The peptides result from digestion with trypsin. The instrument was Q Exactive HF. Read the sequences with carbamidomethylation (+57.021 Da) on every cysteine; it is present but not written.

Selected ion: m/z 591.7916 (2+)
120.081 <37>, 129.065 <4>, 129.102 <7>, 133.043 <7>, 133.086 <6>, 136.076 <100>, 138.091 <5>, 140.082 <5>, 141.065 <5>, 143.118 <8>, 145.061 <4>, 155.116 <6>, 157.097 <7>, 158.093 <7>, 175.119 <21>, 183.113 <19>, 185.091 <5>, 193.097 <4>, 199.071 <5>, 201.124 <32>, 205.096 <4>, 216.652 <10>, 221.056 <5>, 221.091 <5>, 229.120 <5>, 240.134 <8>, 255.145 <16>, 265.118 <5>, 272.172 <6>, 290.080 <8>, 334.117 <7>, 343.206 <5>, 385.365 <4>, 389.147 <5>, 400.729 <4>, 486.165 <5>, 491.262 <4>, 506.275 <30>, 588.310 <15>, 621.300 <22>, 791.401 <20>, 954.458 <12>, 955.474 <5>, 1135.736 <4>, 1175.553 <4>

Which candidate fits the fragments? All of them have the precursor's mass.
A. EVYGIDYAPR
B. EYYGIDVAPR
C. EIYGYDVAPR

Option: A; peptide: EVYGIDYAPR. Matching b and y ions: 8 for A, 3 for B and 3 for C.

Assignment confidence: 0.99
Annotation:
175.119 y1
272.172 y2
343.206 y3
506.275 y4
621.300 y5
791.401 y7
954.458 y8
229.120 b2
158.093 y1-NH3
255.145 y2-NH3
201.124 a2
193.097 internal YG-CO
221.091 internal YG
136.076 imm. Y